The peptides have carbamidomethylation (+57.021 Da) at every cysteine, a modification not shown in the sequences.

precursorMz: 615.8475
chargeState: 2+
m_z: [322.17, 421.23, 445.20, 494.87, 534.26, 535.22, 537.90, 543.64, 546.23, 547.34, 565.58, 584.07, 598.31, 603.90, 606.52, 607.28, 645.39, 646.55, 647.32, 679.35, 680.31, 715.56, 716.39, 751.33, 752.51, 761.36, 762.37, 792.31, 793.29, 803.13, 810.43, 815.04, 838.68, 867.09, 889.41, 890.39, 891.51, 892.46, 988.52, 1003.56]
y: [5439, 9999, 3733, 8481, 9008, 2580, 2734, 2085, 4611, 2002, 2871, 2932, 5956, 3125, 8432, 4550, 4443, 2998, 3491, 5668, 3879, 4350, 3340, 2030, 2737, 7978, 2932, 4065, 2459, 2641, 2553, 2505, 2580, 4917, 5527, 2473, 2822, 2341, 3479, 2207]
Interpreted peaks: 421.23 y3, 534.26 y4, 494.87 y8²⁺, 606.52 precursor-H2O²⁺, 761.36 y6, 679.35 b6-H2O, 889.41 y7, 322.17 y2, 445.20 y7²⁺, 647.32 y5, 988.52 y8, 762.37 y6 13C, 891.51 b8-H2O, 535.22 y4 13C, 810.43 b7, 890.39 y7 13C
Assignment: EIVQNLLVM(+15.99)R
Estimated probability: 0.99
PTMs: oxidation on M9 | Chemical formula: C53H95N15O16S | Theoretical neutral mass: 1229.6802 Da | Error: +0.2 ppm | Matched intensity: 52% | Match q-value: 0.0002 | Residues the ladder does not order: E1-I2, M9-R10

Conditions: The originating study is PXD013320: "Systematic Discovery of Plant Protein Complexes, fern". The sample material stems from Ceratopteris richardii. Recorded for this sample: run type: fraction series; material: frond extract; extract: native extract, size exclusion chromatography. The digest was prepared with trypsin. These spectra were measured on Orbitrap Fusion. Fragment tolerance: 0.5 m/z.